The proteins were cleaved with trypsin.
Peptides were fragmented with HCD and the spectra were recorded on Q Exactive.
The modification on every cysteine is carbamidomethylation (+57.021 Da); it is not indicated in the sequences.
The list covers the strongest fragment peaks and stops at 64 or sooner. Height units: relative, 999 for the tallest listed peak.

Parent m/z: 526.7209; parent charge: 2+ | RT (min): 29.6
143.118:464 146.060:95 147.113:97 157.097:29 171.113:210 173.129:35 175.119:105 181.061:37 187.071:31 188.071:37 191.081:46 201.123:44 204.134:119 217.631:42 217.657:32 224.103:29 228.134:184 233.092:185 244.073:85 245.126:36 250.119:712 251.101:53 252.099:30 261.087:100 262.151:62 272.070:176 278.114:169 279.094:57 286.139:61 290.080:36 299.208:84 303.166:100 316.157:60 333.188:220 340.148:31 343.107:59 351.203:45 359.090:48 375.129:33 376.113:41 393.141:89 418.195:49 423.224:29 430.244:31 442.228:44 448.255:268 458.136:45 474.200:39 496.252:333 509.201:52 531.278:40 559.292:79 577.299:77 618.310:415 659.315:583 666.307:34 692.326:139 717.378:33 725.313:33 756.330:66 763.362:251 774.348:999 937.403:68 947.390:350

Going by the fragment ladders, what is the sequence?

For the precursor at m/z 526.7209 in charge state 2+, the neutral mass is 1051.427 Da.

Beginning at water plus a proton (19.018), read the y ions from the C-terminus:
y1 147.113: +128.095 = K
y2 204.134: +57.021 = G
y3 351.203: +147.069 = F
y4 448.255: +97.052 = P
y5 577.299: +129.044 = E
y6 692.326: +115.027 = D
y7 763.362: +71.036 = A
Subtract the last y ion from the whole peptide (MH+): 289.07 = a gap, perhaps C(+57.02) + E

So far the sequence reads [289.07 Da]ADEPFGK, with masses in place of the unread parts.

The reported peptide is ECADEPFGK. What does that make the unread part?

EC(+57.02) weighs 289.073, for the gap of 289.07.
Total: 1051.428 Da calculated, 1051.427 Da from the precursor.

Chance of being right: 0.99
Peaks accounted for: 147.113 = y1, 204.134 = y2, 272.070 = b2-H2O, 290.080 = b2, 343.107 = b3-H2O, 351.203 = y3, 430.244 = y4-H2O, 448.255 = y4, 458.136 = b4-H2O, 559.292 = y5-H2O, 577.299 = y5, 692.326 = y6, 763.362 = y7